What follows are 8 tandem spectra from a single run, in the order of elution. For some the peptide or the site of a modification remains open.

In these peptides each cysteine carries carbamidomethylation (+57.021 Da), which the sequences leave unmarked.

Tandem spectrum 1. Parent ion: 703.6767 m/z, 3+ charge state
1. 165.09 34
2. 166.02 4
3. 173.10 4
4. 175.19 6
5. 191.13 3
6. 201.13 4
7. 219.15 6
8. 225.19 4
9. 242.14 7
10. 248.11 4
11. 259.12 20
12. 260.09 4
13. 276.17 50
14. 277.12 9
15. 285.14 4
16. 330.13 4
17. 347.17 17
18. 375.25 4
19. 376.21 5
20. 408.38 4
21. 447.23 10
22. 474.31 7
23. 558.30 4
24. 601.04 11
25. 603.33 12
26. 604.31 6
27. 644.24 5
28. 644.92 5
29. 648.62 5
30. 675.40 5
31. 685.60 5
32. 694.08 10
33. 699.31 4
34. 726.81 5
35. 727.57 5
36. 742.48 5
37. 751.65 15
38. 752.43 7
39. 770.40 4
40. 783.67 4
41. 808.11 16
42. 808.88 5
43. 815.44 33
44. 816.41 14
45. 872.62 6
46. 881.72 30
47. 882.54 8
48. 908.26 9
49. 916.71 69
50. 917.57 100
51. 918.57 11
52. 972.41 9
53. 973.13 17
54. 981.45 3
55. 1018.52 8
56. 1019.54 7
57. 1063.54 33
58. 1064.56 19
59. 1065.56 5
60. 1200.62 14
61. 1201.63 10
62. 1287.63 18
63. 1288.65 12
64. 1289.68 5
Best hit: not identified

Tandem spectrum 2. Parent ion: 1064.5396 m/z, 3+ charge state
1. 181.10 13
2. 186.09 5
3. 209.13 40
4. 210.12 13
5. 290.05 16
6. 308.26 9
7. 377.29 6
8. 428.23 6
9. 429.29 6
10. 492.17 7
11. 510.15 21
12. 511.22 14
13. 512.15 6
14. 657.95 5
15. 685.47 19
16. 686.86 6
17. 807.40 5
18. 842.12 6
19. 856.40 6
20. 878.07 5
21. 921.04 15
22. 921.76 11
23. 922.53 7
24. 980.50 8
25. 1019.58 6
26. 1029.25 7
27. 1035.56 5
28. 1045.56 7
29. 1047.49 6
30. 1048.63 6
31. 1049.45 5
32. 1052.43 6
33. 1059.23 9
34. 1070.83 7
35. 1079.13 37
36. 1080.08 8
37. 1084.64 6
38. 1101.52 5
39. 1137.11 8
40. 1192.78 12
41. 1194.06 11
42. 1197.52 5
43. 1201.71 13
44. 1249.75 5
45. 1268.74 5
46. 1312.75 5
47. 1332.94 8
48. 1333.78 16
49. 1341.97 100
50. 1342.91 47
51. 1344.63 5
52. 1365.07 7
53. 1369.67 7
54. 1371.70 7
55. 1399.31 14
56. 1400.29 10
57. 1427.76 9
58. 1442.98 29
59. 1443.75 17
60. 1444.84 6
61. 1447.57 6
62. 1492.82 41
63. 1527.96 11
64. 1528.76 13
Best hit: HAVSDPSILDSLDLN[Deamidated]EDEREVLINNINR (45%); else something else (55%)
Ions assigned:
1. 181.10 13 <a2>
2. 186.09 5 <?>
3. 209.13 40 <b2>
4. 210.12 13 <?>
5. 290.05 16 <b3-H2O>
6. 308.26 9 <b3>
7. 377.29 6 <b4-H2O>
8. 428.23 6 <?>
9. 429.29 6 <?>
10. 492.17 7 <b5-H2O>
11. 510.15 21 <b5>
12. 511.22 14 <?>
13. 512.15 6 <?>
14. 657.95 5 <?>
15. 685.47 19 <y11²⁺>
16. 686.86 6 <?>
17. 807.40 5 <b8>
18. 842.12 6 <?>
19. 856.40 6 <?>
20. 878.07 5 <?>
21. 921.04 15 <?>
22. 921.76 11 <y15²⁺>
23. 922.53 7 <?>
24. 980.50 8 <?>
25. 1019.58 6 <?>
26. 1029.25 7 <?>
27. 1035.56 5 <?>
28. 1045.56 7 <b19-H2O²⁺>
29. 1047.49 6 <?>
30. 1048.63 6 <?>
31. 1049.45 5 <?>
32. 1052.43 6 <?>
33. 1059.23 9 <?>
34. 1070.83 7 <?>
35. 1079.13 37 <y18²⁺>
36. 1080.08 8 <?>
37. 1084.64 6 <y9>
38. 1101.52 5 <?>
39. 1137.11 8 <?>
40. 1192.78 12 <?>
41. 1194.06 11 <?>
42. 1197.52 5 <?>
43. 1201.71 13 <?>
44. 1249.75 5 <y21²⁺>
45. 1268.74 5 <?>
46. 1312.75 5 <?>
47. 1332.94 8 <y23-H2O²⁺>
48. 1333.78 16 <?>
49. 1341.97 100 <y23²⁺>
50. 1342.91 47 <?>
51. 1344.63 5 <?>
52. 1365.07 7 <?>
53. 1369.67 7 <y11>
54. 1371.70 7 <?>
55. 1399.31 14 <y24²⁺>
56. 1400.29 10 <?>
57. 1427.76 9 <?>
58. 1442.98 29 <y25²⁺>
59. 1443.75 17 <?>
60. 1444.84 6 <?>
61. 1447.57 6 <?>
62. 1492.82 41 <?>
63. 1527.96 11 <y27²⁺>
64. 1528.76 13 <?>

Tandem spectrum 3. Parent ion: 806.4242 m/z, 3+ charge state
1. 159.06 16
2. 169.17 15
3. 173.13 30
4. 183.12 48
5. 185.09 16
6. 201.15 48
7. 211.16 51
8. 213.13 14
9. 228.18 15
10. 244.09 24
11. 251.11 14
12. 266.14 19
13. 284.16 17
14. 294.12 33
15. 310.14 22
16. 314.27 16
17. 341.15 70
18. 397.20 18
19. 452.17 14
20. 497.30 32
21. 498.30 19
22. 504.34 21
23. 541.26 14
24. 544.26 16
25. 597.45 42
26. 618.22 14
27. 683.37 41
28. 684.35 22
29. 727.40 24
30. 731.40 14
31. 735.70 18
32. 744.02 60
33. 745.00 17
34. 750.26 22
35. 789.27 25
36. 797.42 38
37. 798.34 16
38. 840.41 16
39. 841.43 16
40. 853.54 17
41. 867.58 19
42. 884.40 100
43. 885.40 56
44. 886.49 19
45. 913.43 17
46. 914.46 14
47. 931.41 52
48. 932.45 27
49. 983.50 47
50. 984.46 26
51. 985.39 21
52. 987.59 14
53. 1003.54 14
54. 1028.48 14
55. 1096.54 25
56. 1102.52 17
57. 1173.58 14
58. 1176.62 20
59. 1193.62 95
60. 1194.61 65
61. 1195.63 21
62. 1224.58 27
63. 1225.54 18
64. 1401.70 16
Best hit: SLLSSAENEPPVPLVSNWRPPQ (99%)
Matched intensity: 63%
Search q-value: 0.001
Ions assigned:
1. 159.06 16 <immonium W>
2. 169.17 15 <?>
3. 173.13 30 <a2>
4. 183.12 48 <b2-H2O>
5. 185.09 16 <?>
6. 201.15 48 <b2>
7. 211.16 51 <?>
8. 213.13 14 <?>
9. 228.18 15 <?>
10. 244.09 24 <y2>
11. 251.11 14 <?>
12. 266.14 19 <?>
13. 284.16 17 <?>
14. 294.12 33 <?>
15. 310.14 22 <?>
16. 314.27 16 <b3>
17. 341.15 70 <y3>
18. 397.20 18 <?>
19. 452.17 14 <?>
20. 497.30 32 <y4>
21. 498.30 19 <?>
22. 504.34 21 <?>
23. 541.26 14 <b6-H2O>
24. 544.26 16 <?>
25. 597.45 42 <y10²⁺>
26. 618.22 14 <?>
27. 683.37 41 <y5>
28. 684.35 22 <y5 M+1>
29. 727.40 24 <?>
30. 731.40 14 <?>
31. 735.70 18 <?>
32. 744.02 60 <y13²⁺>
33. 745.00 17 <?>
34. 750.26 22 <?>
35. 789.27 25 <?>
36. 797.42 38 <y6>
37. 798.34 16 <y6 M+1>
38. 840.41 16 <?>
39. 841.43 16 <?>
40. 853.54 17 <?>
41. 867.58 19 <?>
42. 884.40 100 <y7>
43. 885.40 56 <y7 M+1>
44. 886.49 19 <?>
45. 913.43 17 <b9-H2O>
46. 914.46 14 <?>
47. 931.41 52 <b9>
48. 932.45 27 <b9 M+1>
49. 983.50 47 <y8>
50. 984.46 26 <y8 M+1>
51. 985.39 21 <?>
52. 987.59 14 <?>
53. 1003.54 14 <?>
54. 1028.48 14 <b10>
55. 1096.54 25 <y9>
56. 1102.52 17 <?>
57. 1173.58 14 <?>
58. 1176.62 20 <y10-NH3>
59. 1193.62 95 <y10>
60. 1194.61 65 <y10 M+1>
61. 1195.63 21 <?>
62. 1224.58 27 <b12>
63. 1225.54 18 <b12 M+1>
64. 1401.70 16 <?>

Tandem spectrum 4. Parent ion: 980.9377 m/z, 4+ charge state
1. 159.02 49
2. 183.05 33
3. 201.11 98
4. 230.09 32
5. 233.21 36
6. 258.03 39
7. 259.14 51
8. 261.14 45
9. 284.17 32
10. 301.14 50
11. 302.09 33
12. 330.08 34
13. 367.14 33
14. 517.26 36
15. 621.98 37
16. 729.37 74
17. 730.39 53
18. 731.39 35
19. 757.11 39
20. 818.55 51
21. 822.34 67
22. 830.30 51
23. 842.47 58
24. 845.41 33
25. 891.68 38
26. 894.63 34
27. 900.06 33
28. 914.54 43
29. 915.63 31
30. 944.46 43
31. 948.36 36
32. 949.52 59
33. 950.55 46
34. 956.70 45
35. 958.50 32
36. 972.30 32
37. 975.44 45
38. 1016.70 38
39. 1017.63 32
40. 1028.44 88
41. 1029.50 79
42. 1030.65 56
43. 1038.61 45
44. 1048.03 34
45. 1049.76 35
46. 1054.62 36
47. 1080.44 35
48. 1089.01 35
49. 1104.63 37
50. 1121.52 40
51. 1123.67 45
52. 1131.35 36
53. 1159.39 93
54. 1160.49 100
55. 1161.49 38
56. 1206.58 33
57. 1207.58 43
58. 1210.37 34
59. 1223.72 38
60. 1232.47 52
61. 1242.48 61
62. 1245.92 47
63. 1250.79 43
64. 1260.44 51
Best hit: DLSEMHEWMTQAEEEYLERDFEYKTPDELQK with an M+1 precursor (85%); else something else (15%)
Matched intensity: 21%
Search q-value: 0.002
Ions assigned:
1. 159.02 49 <immonium W>
2. 183.05 33 <?>
3. 201.11 98 <a2>
4. 230.09 32 <?>
5. 233.21 36 <?>
6. 258.03 39 <?>
7. 259.14 51 <?>
8. 261.14 45 <?>
9. 284.17 32 <?>
10. 301.14 50 <?>
11. 302.09 33 <?>
12. 330.08 34 <?>
13. 367.14 33 <?>
14. 517.26 36 <y4>
15. 621.98 37 <?>
16. 729.37 74 <y6>
17. 730.39 53 <?>
18. 731.39 35 <?>
19. 757.11 39 <?>
20. 818.55 51 <?>
21. 822.34 67 <?>
22. 830.30 51 <y7>
23. 842.47 58 <?>
24. 845.41 33 <?>
25. 891.68 38 <?>
26. 894.63 34 <?>
27. 900.06 33 <?>
28. 914.54 43 <?>
29. 915.63 31 <?>
30. 944.46 43 <?>
31. 948.36 36 <?>
32. 949.52 59 <?>
33. 950.55 46 <?>
34. 956.70 45 <?>
35. 958.50 32 <y8>
36. 972.30 32 <?>
37. 975.44 45 <?>
38. 1016.70 38 <?>
39. 1017.63 32 <?>
40. 1028.44 88 <b8>
41. 1029.50 79 <?>
42. 1030.65 56 <?>
43. 1038.61 45 <?>
44. 1048.03 34 <?>
45. 1049.76 35 <?>
46. 1054.62 36 <?>
47. 1080.44 35 <?>
48. 1089.01 35 <?>
49. 1104.63 37 <?>
50. 1121.52 40 <y9>
51. 1123.67 45 <?>
52. 1131.35 36 <?>
53. 1159.39 93 <b9>
54. 1160.49 100 <?>
55. 1161.49 38 <?>
56. 1206.58 33 <?>
57. 1207.58 43 <?>
58. 1210.37 34 <?>
59. 1223.72 38 <?>
60. 1232.47 52 <?>
61. 1242.48 61 <?>
62. 1245.92 47 <?>
63. 1250.79 43 <?>
64. 1260.44 51 <b10>

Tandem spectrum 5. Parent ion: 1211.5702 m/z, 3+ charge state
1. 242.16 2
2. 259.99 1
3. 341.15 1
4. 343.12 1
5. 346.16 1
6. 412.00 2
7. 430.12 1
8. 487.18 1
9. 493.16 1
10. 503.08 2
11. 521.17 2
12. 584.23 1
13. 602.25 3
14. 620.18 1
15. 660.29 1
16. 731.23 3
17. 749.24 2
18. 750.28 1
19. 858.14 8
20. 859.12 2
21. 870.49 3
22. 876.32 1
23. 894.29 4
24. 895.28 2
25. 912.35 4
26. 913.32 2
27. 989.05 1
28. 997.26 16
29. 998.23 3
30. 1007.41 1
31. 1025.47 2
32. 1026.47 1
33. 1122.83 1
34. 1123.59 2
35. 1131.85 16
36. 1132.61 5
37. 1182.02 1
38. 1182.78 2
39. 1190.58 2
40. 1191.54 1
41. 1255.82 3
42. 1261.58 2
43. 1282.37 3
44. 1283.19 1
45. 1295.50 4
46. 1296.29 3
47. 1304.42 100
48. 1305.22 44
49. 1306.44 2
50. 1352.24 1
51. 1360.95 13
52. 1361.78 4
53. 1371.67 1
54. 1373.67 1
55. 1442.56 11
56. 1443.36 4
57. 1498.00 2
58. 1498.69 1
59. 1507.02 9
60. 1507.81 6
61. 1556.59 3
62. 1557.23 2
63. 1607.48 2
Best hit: DGSCTVEYIPFTPGDYDVN[Deamidated]ITFGGRPIPGSPFR (60%); else something else (40%)
Ions assigned:
1. 242.16 2 <?>
2. 259.99 1 <?>
3. 341.15 1 <?>
4. 343.12 1 <?>
5. 346.16 1 <?>
6. 412.00 2 <?>
7. 430.12 1 <?>
8. 487.18 1 <?>
9. 493.16 1 <?>
10. 503.08 2 <?>
11. 521.17 2 <?>
12. 584.23 1 <?>
13. 602.25 3 <b6-H2O>
14. 620.18 1 <?>
15. 660.29 1 <?>
16. 731.23 3 <b7-H2O>
17. 749.24 2 <b7>
18. 750.28 1 <b7 M+1>
19. 858.14 8 <?>
20. 859.12 2 <?>
21. 870.49 3 <y8>
22. 876.32 1 <?>
23. 894.29 4 <b8-H2O>
24. 895.28 2 <b8-H2O M+1>
25. 912.35 4 <b8>
26. 913.32 2 <b8 M+1>
27. 989.05 1 <?>
28. 997.26 16 <y18²⁺ or a9>
29. 998.23 3 <?>
30. 1007.41 1 <?>
31. 1025.47 2 <?>
32. 1026.47 1 <?>
33. 1122.83 1 <?>
34. 1123.59 2 <?>
35. 1131.85 16 <y21²⁺>
36. 1132.61 5 <?>
37. 1182.02 1 <?>
38. 1182.78 2 <y22²⁺>
39. 1190.58 2 <?>
40. 1191.54 1 <?>
41. 1255.82 3 <?>
42. 1261.58 2 <?>
43. 1282.37 3 <?>
44. 1283.19 1 <?>
45. 1295.50 4 <?>
46. 1296.29 3 <?>
47. 1304.42 100 <b24²⁺ or y24²⁺>
48. 1305.22 44 <?>
49. 1306.44 2 <?>
50. 1352.24 1 <?>
51. 1360.95 13 <y25²⁺>
52. 1361.78 4 <?>
53. 1371.67 1 <?>
54. 1373.67 1 <?>
55. 1442.56 11 <y26²⁺>
56. 1443.36 4 <?>
57. 1498.00 2 <?>
58. 1498.69 1 <?>
59. 1507.02 9 <y27²⁺>
60. 1507.81 6 <?>
61. 1556.59 3 <y28²⁺>
62. 1557.23 2 <?>
63. 1607.48 2 <?>

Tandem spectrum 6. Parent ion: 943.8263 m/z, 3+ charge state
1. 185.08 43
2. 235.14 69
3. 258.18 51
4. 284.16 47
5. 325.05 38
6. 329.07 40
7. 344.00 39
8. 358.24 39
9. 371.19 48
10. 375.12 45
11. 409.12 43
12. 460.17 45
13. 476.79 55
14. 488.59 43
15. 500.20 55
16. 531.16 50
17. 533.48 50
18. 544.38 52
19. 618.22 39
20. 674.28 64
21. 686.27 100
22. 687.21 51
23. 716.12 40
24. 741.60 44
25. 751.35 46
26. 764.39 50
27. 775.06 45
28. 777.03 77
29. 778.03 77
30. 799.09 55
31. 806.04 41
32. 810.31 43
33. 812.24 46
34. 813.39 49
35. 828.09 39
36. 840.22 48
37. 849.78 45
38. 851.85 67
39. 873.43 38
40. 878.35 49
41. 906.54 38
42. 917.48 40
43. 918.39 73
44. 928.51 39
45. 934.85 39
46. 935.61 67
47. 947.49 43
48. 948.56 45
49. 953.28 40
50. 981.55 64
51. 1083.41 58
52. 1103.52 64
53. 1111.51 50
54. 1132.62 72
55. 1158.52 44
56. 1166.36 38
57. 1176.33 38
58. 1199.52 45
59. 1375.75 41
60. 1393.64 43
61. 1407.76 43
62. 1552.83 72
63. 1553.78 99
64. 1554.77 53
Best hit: YVNSLSELSGLIPMDCIHIPESIIK with an M+1 precursor (40%); else something else (60%)
Ions assigned:
1. 185.08 43 <?>
2. 235.14 69 <a2>
3. 258.18 51 <?>
4. 284.16 47 <?>
5. 325.05 38 <?>
6. 329.07 40 <?>
7. 344.00 39 <?>
8. 358.24 39 <?>
9. 371.19 48 <?>
10. 375.12 45 <?>
11. 409.12 43 <?>
12. 460.17 45 <y4>
13. 476.79 55 <?>
14. 488.59 43 <?>
15. 500.20 55 <?>
16. 531.16 50 <?>
17. 533.48 50 <?>
18. 544.38 52 <?>
19. 618.22 39 <?>
20. 674.28 64 <?>
21. 686.27 100 <y6>
22. 687.21 51 <y6 M+1>
23. 716.12 40 <?>
24. 741.60 44 <?>
25. 751.35 46 <?>
26. 764.39 50 <?>
27. 775.06 45 <?>
28. 777.03 77 <y13²⁺>
29. 778.03 77 <?>
30. 799.09 55 <?>
31. 806.04 41 <?>
32. 810.31 43 <b15²⁺>
33. 812.24 46 <?>
34. 813.39 49 <?>
35. 828.09 39 <?>
36. 840.22 48 <?>
37. 849.78 45 <?>
38. 851.85 67 <?>
39. 873.43 38 <?>
40. 878.35 49 <?>
41. 906.54 38 <b8>
42. 917.48 40 <?>
43. 918.39 73 <y16²⁺>
44. 928.51 39 <?>
45. 934.85 39 <?>
46. 935.61 67 <?>
47. 947.49 43 <?>
48. 948.56 45 <?>
49. 953.28 40 <?>
50. 981.55 64 <?>
51. 1083.41 58 <y19²⁺>
52. 1103.52 64 <?>
53. 1111.51 50 <?>
54. 1132.62 72 <?>
55. 1158.52 44 <?>
56. 1166.36 38 <?>
57. 1176.33 38 <?>
58. 1199.52 45 <?>
59. 1375.75 41 <?>
60. 1393.64 43 <?>
61. 1407.76 43 <?>
62. 1552.83 72 <y13>
63. 1553.78 99 <?>
64. 1554.77 53 <?>

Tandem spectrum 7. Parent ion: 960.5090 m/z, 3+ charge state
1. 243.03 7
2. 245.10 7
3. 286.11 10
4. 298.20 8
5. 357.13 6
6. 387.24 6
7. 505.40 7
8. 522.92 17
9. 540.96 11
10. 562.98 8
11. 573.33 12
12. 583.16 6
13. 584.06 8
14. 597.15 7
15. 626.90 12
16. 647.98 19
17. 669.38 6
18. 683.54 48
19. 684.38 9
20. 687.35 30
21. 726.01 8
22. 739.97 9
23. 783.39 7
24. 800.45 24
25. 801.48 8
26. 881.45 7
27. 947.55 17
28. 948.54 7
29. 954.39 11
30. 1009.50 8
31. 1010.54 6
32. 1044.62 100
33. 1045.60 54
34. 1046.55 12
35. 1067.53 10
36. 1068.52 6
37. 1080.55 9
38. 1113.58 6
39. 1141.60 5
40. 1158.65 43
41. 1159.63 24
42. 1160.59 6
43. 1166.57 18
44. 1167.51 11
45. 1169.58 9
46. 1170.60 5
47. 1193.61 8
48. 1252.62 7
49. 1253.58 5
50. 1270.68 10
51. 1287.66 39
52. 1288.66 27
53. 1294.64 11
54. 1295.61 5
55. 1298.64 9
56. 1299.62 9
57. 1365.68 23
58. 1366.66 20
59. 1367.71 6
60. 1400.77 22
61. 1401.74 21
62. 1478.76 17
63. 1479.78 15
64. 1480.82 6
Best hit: LGDPAEYAHLVQAIIENPFLNGEVIR with an M+1 precursor (90%)
Matched intensity: 77%
Ions assigned:
1. 243.03 7 <?>
2. 245.10 7 <?>
3. 286.11 10 <b3>
4. 298.20 8 <?>
5. 357.13 6 <?>
6. 387.24 6 <y3>
7. 505.40 7 <?>
8. 522.92 17 <y9²⁺>
9. 540.96 11 <?>
10. 562.98 8 <?>
11. 573.33 12 <y5>
12. 583.16 6 <b6>
13. 584.06 8 <?>
14. 597.15 7 <?>
15. 626.90 12 <?>
16. 647.98 19 <b12²⁺>
17. 669.38 6 <y6-H2O>
18. 683.54 48 <b13²⁺>
19. 684.38 9 <?>
20. 687.35 30 <y6>
21. 726.01 8 <?>
22. 739.97 9 <b14²⁺>
23. 783.39 7 <y7-NH3>
24. 800.45 24 <y7>
25. 801.48 8 <y7 M+1>
26. 881.45 7 <?>
27. 947.55 17 <y8>
28. 948.54 7 <y8 M+1>
29. 954.39 11 <b9>
30. 1009.50 8 <?>
31. 1010.54 6 <?>
32. 1044.62 100 <y9>
33. 1045.60 54 <y9 M+1>
34. 1046.55 12 <?>
35. 1067.53 10 <b10>
36. 1068.52 6 <b10 M+1>
37. 1080.55 9 <?>
38. 1113.58 6 <?>
39. 1141.60 5 <y10-NH3>
40. 1158.65 43 <y10>
41. 1159.63 24 <y10 M+1>
42. 1160.59 6 <?>
43. 1166.57 18 <b11>
44. 1167.51 11 <b11 M+1>
45. 1169.58 9 <?>
46. 1170.60 5 <?>
47. 1193.61 8 <?>
48. 1252.62 7 <?>
49. 1253.58 5 <?>
50. 1270.68 10 <y11-NH3>
51. 1287.66 39 <y11>
52. 1288.66 27 <y11 M+1>
53. 1294.64 11 <b12>
54. 1295.61 5 <b12 M+1>
55. 1298.64 9 <?>
56. 1299.62 9 <?>
57. 1365.68 23 <b13>
58. 1366.66 20 <b13 M+1>
59. 1367.71 6 <?>
60. 1400.77 22 <y12>
61. 1401.74 21 <y12 M+1>
62. 1478.76 17 <b14>
63. 1479.78 15 <b14 M+1>
64. 1480.82 6 <?>

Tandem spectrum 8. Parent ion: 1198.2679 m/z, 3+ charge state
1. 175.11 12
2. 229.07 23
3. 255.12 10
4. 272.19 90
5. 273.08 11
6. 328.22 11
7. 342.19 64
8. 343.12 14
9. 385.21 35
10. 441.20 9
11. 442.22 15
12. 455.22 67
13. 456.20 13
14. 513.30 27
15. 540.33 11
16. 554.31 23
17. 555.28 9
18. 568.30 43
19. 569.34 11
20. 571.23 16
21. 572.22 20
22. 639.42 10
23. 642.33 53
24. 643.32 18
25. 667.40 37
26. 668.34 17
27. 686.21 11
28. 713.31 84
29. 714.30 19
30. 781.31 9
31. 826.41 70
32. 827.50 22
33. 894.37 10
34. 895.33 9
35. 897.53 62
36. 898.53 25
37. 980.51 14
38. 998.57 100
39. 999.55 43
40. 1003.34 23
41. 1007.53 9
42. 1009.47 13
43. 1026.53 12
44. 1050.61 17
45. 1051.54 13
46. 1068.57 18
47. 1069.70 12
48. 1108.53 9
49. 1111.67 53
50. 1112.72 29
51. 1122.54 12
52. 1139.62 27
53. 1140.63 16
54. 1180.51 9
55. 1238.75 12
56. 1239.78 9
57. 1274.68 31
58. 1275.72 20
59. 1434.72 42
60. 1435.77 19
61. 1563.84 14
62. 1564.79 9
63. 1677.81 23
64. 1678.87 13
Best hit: DLILLVNDTAAVAYDPTENECYLTALAEQIPR with an M+1 precursor (85%); else something else (15%)
Matched intensity: 86%
Ions assigned:
1. 175.11 12 <y1>
2. 229.07 23 <b2>
3. 255.12 10 <y2-NH3>
4. 272.19 90 <y2>
5. 273.08 11 <?>
6. 328.22 11 <?>
7. 342.19 64 <b3>
8. 343.12 14 <?>
9. 385.21 35 <y3>
10. 441.20 9 <?>
11. 442.22 15 <?>
12. 455.22 67 <b4>
13. 456.20 13 <b4 M+1>
14. 513.30 27 <y4>
15. 540.33 11 <a5>
16. 554.31 23 <?>
17. 555.28 9 <?>
18. 568.30 43 <b5>
19. 569.34 11 <b5 M+1>
20. 571.23 16 <?>
21. 572.22 20 <?>
22. 639.42 10 <a6>
23. 642.33 53 <y5>
24. 643.32 18 <y5 M+1>
25. 667.40 37 <b6>
26. 668.34 17 <b6 M+1>
27. 686.21 11 <?>
28. 713.31 84 <y6>
29. 714.30 19 <y6 M+1>
30. 781.31 9 <b7>
31. 826.41 70 <y7>
32. 827.50 22 <y7 M+1>
33. 894.37 10 <?>
34. 895.33 9 <?>
35. 897.53 62 <y8>
36. 898.53 25 <y8 M+1>
37. 980.51 14 <b9-NH3 or y9-H2O>
38. 998.57 100 <y9>
39. 999.55 43 <y9 M+1>
40. 1003.34 23 <y17²⁺>
41. 1007.53 9 <?>
42. 1009.47 13 <?>
43. 1026.53 12 <?>
44. 1050.61 17 <b10-H2O>
45. 1051.54 13 <?>
46. 1068.57 18 <b10>
47. 1069.70 12 <b10 M+1>
48. 1108.53 9 <?>
49. 1111.67 53 <y10>
50. 1112.72 29 <y10 M+1>
51. 1122.54 12 <b11-NH3>
52. 1139.62 27 <b11>
53. 1140.63 16 <b11 M+1>
54. 1180.51 9 <?>
55. 1238.75 12 <b12>
56. 1239.78 9 <b12 M+1>
57. 1274.68 31 <y11>
58. 1275.72 20 <y11 M+1>
59. 1434.72 42 <y12>
60. 1435.77 19 <y12 M+1>
61. 1563.84 14 <y13>
62. 1564.79 9 <y13 M+1>
63. 1677.81 23 <y14>
64. 1678.87 13 <y14 M+1>

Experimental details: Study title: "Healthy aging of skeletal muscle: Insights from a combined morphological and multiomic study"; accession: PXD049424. Species: Homo sapiens. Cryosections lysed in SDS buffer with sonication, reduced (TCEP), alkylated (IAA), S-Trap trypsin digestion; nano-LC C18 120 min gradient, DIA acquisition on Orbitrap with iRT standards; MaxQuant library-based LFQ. Experimental condition: material: skeletal muscle biopsy; clinical group: healthy (no neuromuscular disorder); extract: whole tissue protein lysate, tryptic digest. The protein sample was treated with trypsin for digestion. Tandem mass spectra were obtained on Orbitrap Fusion Lumos by means of HCD fragmentation. Low-resolution MS/MS; allow 0.5 m/z on fragment masses.